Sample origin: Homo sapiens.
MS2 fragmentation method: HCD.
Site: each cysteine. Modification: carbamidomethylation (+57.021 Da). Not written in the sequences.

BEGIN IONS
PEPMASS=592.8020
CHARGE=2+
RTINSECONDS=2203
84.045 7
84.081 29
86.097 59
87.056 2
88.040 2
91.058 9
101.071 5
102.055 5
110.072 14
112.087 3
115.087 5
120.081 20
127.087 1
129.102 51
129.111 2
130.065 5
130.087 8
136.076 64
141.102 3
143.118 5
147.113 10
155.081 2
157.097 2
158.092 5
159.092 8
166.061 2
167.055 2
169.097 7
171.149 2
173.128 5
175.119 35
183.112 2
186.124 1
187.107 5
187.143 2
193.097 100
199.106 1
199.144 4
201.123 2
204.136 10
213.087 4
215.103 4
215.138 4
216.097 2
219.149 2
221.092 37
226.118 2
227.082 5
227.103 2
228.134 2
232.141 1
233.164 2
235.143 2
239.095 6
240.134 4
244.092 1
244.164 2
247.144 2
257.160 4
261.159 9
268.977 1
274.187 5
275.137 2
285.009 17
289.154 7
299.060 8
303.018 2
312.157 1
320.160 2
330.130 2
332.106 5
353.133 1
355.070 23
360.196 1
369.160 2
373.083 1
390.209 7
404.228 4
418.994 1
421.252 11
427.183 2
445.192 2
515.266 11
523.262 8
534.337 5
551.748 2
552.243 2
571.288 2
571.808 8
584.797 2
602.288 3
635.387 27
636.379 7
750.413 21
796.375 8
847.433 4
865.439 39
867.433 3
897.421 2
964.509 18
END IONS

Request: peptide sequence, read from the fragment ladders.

The precursor ion at m/z 592.8020 carries charge 2+, so its neutral mass is 1183.589 Da.

y ladder (C-terminus first), start = water + proton (19.018):
y1 175.119: +156.101 = R
y2 274.187: +99.068 = V
y3 421.252: +147.065 = F
y4 534.337: +113.085 = L/I
y5 635.387: +101.050 = T
y6 750.413: +115.026 = D
y7 865.439: +115.026 = D
y8 964.509: +99.070 = V
Spacing between the final y ion and MH+: 220.09 = a gap that may be G + Y (this step gives no order)

b series, read from the N-terminus, beginning at a proton (1.007):
b2 221.092: +220.085 = a gap that may be G + Y (this step gives no order)
b3 320.160: +99.068 = V

The steps fix [gap 220.085]VDDTLFVR, where a mass stands for residues that they leave open. L stands for leucine or isoleucine, which have the same mass.

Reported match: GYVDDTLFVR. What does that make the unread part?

GY accounts for the 220.085 gap (calc. 220.085).
Total: 1183.587 Da calculated, 1183.589 Da from the precursor.

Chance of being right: 0.99
Ion assignments:
ion	m/z
a2	193.097
imm. Y	136.076
imm. L/I	86.097
y7	865.439
b2	221.092
y1	175.119
y5	635.387
y6	750.413
imm. F	120.081
y8	964.509
y3	421.252
LF internal	261.159
y4	534.337
y2	274.187
VD-28 internal	187.107
y1-17	158.092
DDT internal	332.106
y2-17	257.160
VD internal	215.103
TL internal	215.138
y3-17	404.228
y7-18	847.433
imm. R-17	112.087
FV-28 internal	219.149
TL-28 internal	187.143
DDTL internal	445.192
LF-28 internal	233.164
b3	320.160
imm. D	88.040
VDD internal	330.130
FV internal	247.144